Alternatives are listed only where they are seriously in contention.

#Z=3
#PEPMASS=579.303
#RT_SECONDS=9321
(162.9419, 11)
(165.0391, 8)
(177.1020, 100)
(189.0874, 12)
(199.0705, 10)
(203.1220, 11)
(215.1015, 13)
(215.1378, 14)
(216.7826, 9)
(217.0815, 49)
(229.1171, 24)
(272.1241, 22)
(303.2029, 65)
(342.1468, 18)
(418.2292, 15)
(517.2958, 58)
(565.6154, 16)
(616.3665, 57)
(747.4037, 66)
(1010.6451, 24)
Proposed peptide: GFSEVELVQMVVDGVK
Chance of being right: 90%
Next best: nothing close
Modified residues: none | Chemical formula: C77H126N18O25S | Intensity explained: 81% | Backbone bonds with an ion: 5 of 15 | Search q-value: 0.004 | Specificity: one end was not made by the enzyme | Stretches of unproven order: G1-Q9, G14-K16
Fragment annotation:
| m/z | ion |
|---|---|
| 177.1020 | a2 |
| 189.0874 | int SE-CO |
| 199.0705 | int SE-H2O |
| 215.1015 | int VD |
| 217.0815 | int SE |
| 229.1171 | int EV |
| 272.1241 | int VDG |
| 303.2029 | y3 |
| 418.2292 | y4 |
| 517.2958 | y5 |
| 616.3665 | y6 |
| 747.4037 | y7 |

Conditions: Conditions of this sample: organism: Carassius carassius. The digest was prepared with trypsin. Analysis was carried out on Q Exactive.